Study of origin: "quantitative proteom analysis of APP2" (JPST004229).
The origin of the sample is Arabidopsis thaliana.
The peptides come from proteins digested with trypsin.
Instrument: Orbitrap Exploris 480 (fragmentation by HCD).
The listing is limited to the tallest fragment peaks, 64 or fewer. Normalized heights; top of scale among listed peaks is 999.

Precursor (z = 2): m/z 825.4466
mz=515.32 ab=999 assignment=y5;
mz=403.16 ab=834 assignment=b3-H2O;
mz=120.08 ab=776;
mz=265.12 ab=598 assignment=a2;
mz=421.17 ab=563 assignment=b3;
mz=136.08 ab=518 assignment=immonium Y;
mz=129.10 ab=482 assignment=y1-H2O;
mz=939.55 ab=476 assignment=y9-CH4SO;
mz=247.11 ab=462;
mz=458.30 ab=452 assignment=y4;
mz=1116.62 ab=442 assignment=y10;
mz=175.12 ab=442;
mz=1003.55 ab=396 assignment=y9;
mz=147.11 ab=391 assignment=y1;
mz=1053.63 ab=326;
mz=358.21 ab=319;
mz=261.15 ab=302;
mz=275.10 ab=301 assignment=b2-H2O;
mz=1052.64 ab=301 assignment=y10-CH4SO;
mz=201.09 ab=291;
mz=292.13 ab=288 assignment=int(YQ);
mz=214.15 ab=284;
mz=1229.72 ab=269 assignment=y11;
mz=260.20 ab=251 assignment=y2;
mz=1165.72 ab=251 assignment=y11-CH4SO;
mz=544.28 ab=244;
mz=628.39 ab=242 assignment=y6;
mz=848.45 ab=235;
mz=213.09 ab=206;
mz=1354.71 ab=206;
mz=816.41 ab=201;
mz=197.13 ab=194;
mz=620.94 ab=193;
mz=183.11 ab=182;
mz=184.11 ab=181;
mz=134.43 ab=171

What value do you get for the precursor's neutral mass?
With 1.00728 as the proton mass, (m/z − 1.00728) × 2 = 1648.879 Da.

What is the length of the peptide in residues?
It contains 14 residues.

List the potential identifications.
* EYQIIDM[+15.9949]LIGPTLK - confident